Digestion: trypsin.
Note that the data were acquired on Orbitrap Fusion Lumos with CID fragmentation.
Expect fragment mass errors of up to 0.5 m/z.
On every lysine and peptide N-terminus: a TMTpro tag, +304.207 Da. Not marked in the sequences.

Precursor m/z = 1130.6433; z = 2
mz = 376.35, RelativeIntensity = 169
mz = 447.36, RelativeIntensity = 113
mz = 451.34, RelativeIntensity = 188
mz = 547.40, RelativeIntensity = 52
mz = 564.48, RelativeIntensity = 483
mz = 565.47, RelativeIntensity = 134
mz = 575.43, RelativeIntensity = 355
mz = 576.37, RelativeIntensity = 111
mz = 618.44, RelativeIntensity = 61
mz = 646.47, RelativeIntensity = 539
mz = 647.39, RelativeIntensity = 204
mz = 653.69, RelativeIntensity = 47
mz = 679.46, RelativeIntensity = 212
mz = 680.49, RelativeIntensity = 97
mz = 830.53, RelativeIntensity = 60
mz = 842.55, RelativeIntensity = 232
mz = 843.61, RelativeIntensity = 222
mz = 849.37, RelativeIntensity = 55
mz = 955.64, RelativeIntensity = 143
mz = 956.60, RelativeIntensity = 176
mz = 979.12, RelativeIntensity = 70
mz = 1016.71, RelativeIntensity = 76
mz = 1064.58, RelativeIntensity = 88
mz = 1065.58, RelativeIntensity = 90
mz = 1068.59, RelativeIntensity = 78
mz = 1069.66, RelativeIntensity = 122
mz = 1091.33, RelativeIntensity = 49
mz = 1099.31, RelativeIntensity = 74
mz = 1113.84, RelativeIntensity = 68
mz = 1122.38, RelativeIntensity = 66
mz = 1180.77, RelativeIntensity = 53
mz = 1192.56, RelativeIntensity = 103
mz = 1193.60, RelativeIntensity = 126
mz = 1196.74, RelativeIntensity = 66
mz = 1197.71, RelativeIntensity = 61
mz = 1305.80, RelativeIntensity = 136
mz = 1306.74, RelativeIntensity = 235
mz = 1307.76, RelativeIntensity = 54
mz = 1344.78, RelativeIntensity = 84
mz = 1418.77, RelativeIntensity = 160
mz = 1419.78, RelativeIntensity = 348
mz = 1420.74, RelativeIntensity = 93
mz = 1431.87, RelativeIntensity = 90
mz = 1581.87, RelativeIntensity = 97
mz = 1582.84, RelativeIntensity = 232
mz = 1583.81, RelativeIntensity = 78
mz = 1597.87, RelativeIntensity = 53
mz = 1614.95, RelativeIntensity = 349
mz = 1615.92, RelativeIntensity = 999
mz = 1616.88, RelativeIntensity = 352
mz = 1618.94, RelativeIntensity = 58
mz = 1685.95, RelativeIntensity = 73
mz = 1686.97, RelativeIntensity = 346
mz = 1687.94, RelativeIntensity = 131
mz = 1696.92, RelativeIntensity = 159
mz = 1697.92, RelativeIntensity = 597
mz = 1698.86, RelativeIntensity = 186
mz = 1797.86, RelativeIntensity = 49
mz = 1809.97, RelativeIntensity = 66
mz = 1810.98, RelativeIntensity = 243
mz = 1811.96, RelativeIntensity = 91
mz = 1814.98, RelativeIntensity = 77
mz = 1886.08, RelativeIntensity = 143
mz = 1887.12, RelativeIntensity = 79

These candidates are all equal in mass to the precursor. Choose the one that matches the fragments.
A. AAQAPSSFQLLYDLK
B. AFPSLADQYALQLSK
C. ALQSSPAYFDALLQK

A. The b and y ion matches total 22 for A, 3 for B and 4 for C.

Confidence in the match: confident, 99%
What each peak is: 376.35 = b1, 447.36 = b2, 451.34 = y1, 564.48 = y2, 565.47 = y2 isotope, 575.43 = b3, 576.37 = b3 isotope, 618.44 = a4, 646.47 = b4, 647.39 = b4 isotope, 679.46 = y3, 680.49 = y3 isotope, 830.53 = b6, 842.55 = y4, 955.64 = y5, 1064.58 = b8, 1068.59 = y6, 1192.56 = b9, 1196.74 = y7, 1197.71 = y7 isotope, 1305.80 = b10, 1418.77 = b11, 1581.87 = b12, 1597.87 = y11-NH3, 1614.95 = y11, 1685.95 = y12, 1696.92 = b13, 1809.97 = b14